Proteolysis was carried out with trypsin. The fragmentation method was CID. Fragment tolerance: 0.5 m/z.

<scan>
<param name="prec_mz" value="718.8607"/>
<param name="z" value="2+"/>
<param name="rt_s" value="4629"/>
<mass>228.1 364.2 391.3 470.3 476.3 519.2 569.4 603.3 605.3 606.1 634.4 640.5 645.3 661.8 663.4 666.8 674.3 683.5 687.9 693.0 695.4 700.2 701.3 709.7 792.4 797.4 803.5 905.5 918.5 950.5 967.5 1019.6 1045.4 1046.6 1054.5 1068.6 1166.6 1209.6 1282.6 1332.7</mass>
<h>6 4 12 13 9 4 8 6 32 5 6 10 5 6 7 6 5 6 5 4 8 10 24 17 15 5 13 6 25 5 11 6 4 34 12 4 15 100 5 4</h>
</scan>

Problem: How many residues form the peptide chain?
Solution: 12 residues in total.

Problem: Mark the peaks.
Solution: y4 470.3, y5 569.4, y6 640.5, y7 803.5, y8 918.5, y9 1046.6, y10 1209.6, y10^2 605.3, b2 228.1, b3 391.3, b4 519.2, b5 634.4, b6 797.4, b8 967.5, b9 1068.6, b11 1282.6, b8-17 950.5, b10-17 1166.6, precursor-18^2 709.7

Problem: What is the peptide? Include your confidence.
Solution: NIYQDYAVTDVK[Label:13C(6)15N(2)], high

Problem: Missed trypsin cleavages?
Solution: No, none.